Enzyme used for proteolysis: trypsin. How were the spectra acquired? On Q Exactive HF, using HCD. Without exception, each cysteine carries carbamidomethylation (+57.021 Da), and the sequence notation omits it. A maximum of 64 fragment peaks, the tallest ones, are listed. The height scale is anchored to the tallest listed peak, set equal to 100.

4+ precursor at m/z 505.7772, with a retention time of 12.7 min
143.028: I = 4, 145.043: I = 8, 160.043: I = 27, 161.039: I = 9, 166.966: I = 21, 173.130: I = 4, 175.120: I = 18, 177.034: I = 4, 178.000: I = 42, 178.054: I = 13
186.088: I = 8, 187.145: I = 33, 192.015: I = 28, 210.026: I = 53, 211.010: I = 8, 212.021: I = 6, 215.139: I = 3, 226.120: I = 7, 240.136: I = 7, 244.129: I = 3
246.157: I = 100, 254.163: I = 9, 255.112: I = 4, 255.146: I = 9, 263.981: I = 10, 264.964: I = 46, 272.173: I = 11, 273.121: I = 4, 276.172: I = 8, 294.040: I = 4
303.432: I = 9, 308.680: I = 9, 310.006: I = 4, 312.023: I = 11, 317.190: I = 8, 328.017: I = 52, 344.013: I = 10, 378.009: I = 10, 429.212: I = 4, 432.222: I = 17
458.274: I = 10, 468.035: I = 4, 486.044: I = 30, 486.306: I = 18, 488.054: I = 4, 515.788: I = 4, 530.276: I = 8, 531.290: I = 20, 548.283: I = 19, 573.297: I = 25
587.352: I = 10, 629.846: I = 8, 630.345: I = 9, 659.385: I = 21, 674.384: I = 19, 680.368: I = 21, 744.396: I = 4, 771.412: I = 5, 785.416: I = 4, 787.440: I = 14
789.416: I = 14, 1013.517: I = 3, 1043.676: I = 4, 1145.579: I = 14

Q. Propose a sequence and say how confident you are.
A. {"FKANSITIDDKQKVADAR": "99%"}

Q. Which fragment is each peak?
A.
175.120,y1
246.157,y2
273.121,int(ANS)
276.172,b2
432.222,y4
458.274,y8^2+
515.788,y9^2+
530.276,b5-H2O
531.290,y5
548.283,b5
573.297,y10^2+
629.846,y11^2+
630.345,y11^2+ isotope
659.385,y6
680.368,y12^2+
771.412,y14-H2O^2+
787.440,y7

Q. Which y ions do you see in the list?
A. y1, y2, y4, y5, y6, y7, y8, y9, y10, y11 and y12.